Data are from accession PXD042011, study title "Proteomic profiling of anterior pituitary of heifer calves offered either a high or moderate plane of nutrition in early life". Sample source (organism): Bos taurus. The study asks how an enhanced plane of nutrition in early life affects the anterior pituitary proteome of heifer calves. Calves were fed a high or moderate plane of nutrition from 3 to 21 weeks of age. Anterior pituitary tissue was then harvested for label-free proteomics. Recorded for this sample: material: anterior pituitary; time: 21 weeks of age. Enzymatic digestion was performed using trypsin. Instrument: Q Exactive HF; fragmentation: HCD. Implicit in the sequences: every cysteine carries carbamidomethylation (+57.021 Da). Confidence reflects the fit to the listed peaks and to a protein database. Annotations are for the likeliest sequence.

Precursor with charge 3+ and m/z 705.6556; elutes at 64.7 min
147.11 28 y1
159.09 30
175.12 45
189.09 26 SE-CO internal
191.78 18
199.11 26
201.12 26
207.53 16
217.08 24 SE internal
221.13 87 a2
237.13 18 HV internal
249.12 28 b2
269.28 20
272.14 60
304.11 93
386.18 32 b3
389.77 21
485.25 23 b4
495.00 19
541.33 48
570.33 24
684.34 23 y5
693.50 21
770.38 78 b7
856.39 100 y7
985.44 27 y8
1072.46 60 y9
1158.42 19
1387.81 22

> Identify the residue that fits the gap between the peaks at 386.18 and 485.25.
Gap 99.07: valine (V), residue mass 99.07.

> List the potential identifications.
TFHVLGDLCSEGDCTYLK
ID confidence: very high
Other candidates: nothing close